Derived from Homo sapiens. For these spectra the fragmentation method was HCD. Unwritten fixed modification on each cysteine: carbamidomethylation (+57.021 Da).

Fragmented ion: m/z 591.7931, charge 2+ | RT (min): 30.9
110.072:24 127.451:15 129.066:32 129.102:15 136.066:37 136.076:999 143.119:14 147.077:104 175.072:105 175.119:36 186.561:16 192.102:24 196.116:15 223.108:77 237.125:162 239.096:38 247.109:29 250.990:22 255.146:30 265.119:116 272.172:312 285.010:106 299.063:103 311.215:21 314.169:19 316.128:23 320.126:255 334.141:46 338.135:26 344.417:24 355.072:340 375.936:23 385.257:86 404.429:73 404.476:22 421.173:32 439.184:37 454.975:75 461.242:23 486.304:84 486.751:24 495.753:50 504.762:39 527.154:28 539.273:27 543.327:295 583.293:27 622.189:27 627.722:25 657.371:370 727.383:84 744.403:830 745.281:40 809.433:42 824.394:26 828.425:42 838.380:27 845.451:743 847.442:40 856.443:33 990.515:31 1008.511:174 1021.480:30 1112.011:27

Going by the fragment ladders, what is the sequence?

The precursor sits at m/z 591.7931 with charge 2+, so the neutral mass is 1181.572 Da.

y ions, from the C-terminus, starting at water plus a proton (19.018):
y1 175.119: +156.101 = R
y2 272.172: +97.053 = P
y3 385.257: +113.085 = L/I
y4 486.304: +101.047 = T
y5 543.327: +57.023 = G
y6 657.371: +114.044 = N
y7 744.403: +87.032 = S
y8 845.451: +101.048 = T
y9 1008.511: +163.060 = Y
Gap between the last y ion and the whole peptide (MH+): 174.07 = a mass that would fit S + S

b ladder, read from the N-terminal end, beginning with a proton (1.007):
b2 175.072: +174.065 = a mass that would fit S + S
b3 338.135: +163.063 = Y
b4 439.184: +101.049 = T

These steps get as far as [gap 174.065]YTSNGTLPR, leaving the gaps open. I and L are not distinguished.

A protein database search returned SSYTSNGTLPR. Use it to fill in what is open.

SS accounts for the 174.065 gap (calc. 174.064).
Peptide mass: 1181.568 Da (calculated).

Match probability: 0.99
Fragment assignments: 175.119 is y1; 272.172 is y2; 385.257 is y3; 486.304 is y4; 543.327 is y5; 657.371 is y6; 744.403 is y7; 845.451 is y8; 1008.511 is y9; 504.762 is y9++; 175.072 is b2; 338.135 is b3; 439.184 is b4; 255.146 is y2-NH3; 727.383 is y7-NH3; 828.425 is y8-NH3; 495.753 is y9-H2O++; 539.273 is y10-H2O++; 320.126 is b3-H2O; 421.173 is b4-H2O; 147.077 is a2; 237.125 is internal-YT-CO; 247.109 is internal-YT-H2O; 265.119 is internal-YT; 136.076 is imm. Y